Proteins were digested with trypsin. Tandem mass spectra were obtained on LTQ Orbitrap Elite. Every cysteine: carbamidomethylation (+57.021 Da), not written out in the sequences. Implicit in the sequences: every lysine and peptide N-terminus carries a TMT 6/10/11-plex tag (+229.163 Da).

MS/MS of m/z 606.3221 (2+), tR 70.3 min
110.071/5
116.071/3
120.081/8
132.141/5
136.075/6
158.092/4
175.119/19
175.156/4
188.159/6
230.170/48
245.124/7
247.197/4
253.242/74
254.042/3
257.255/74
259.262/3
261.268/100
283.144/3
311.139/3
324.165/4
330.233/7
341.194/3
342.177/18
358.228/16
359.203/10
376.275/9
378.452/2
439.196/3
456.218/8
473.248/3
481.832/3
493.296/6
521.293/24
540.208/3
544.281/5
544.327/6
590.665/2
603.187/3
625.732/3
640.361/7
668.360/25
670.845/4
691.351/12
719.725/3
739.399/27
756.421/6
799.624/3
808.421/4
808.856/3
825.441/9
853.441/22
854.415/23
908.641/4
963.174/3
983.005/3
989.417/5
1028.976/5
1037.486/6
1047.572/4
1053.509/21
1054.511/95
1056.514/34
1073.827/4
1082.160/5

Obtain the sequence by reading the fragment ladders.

Precursor m/z = 606.3221, charge = 2+, neutral mass = 1210.630 Da.

y series | from C-terminus | start H2O + H+ (19.018):
y1 175.119: +156.101 = R
y3 359.203: +184.084 = possibly P + S
y4 473.248: +114.045 = N
y5 544.281: +71.033 = A
y6 691.351: +147.070 = F
y7 854.415: +163.064 = Y
MH+ minus the last y ion: 357.22 = Q with the terminal +229.16

b ions read from the N-terminal end; the starting point is a proton (1.007):
b1 358.228: +357.221 = Q with the terminal +229.16
b2 521.293: +163.065 = Y
b3 668.360: +147.067 = F
b4 739.399: +71.039 = A
b5 853.441: +114.042 = N
Delta mass, final b ion to full peptide (MH+ minus water): 340.19 = an unread stretch

These steps get as far as QYFAN<gap 184.084>R, leaving the gaps open.

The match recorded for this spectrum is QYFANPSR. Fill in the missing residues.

184.084: PS, 184.085 by calculation
Whole peptide: calculated 1210.630 Da, measured 1210.630.

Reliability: secure
Peak assignments: 230.170 is tag ion, 739.399 is b4+, 668.360 is b3+, 521.293 is b2+, 854.415 is y7+, 853.441 is b5+, 175.119 is y1+, 342.177 is y3-NH3+, 358.228 is b1+, 691.351 is y6+, 359.203 is y3+, 825.441 is a5+, 120.081 is imm. F, 456.218 is y4-NH3+, 245.124 is y2-NH3+, 640.361 is a3+, 330.233 is a1+, 136.075 is imm. Y, 493.296 is a2+, 544.281 is y5+, 158.092 is y1-NH3+, 341.194 is y3-H2O+, 473.248 is y4+